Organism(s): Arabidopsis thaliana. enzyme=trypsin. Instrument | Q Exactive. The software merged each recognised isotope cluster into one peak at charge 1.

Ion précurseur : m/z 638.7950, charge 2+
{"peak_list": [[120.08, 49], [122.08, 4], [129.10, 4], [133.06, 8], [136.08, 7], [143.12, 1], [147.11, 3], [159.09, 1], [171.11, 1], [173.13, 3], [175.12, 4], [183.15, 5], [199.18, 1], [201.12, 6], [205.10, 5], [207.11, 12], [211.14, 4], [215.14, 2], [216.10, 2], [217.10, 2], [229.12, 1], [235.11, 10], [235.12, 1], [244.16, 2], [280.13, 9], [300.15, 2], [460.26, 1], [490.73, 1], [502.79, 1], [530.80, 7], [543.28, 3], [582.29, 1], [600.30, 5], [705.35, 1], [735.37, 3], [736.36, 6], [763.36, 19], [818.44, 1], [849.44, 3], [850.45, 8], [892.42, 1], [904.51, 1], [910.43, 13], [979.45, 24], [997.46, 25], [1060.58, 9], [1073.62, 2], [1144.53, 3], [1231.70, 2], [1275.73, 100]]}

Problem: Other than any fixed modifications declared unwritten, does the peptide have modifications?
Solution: Nope.

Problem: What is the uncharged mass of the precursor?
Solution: 1275.575 Da, i.e. (m/z − 1.00728) × 2.

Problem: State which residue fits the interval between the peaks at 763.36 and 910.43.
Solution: The two peaks differ by 147.07; this matches phenylalanine (F), residue mass 147.07.

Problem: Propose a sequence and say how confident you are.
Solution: KGDELGYFSFGG (0.99)

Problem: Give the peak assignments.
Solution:
  133.06 y(2)
  280.13 y(3)
  543.28 b(5)
  600.30 b(6)
  763.36 b(7)
  910.43 b(8)
  997.46 b(9)
  1144.53 b(10)
  582.29 b(6)-H2O
  892.42 b(8)-H2O
  979.45 b(9)-H2O
  735.37 a(7)
  143.12 LG-CO internal
  171.11 LG internal
  205.10 FG internal
  207.11 FS-CO internal
  217.10 FS-H2O internal
  235.11 FS internal
  120.08 Imm-F
  136.08 Imm-Y

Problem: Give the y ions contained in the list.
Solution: y2 and y3.

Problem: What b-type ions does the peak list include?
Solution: b5, b6, b7, b8, b9 and b10.

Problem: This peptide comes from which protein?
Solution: Phosphatidylserine decarboxylase proenzyme 2 (PSD2, F4KAK5), residues 575 to 586; number of other genes with the same peptide: 2.

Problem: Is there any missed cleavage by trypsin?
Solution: The peptide has 1, after K1.